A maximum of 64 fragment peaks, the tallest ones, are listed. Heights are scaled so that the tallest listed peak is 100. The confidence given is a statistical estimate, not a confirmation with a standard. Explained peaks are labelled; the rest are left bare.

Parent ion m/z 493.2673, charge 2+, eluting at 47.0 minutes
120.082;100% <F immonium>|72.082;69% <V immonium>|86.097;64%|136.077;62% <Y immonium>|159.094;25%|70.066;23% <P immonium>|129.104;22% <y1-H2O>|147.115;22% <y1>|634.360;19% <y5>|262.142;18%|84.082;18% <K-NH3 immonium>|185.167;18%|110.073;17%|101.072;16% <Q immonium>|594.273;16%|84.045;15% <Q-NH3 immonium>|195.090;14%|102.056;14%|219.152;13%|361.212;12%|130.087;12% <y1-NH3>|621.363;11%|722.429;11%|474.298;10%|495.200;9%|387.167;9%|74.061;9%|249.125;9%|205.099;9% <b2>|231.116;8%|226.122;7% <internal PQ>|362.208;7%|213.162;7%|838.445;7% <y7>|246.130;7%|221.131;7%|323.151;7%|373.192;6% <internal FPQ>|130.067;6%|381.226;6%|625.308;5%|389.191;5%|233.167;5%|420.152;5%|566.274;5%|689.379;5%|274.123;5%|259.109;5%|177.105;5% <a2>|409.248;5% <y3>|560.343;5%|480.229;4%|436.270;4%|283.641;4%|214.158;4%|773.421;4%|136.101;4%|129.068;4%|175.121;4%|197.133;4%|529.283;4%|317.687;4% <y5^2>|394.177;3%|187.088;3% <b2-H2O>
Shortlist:
1) FGFPQYVK (60%)
Precursor neutral mass: 984.520 Da

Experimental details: The sample originates from Homo sapiens. Conditions of this sample: strain: HK-2; material: cells. The peptides result from digestion with trypsin. How were the spectra acquired? On Q Exactive, using HCD.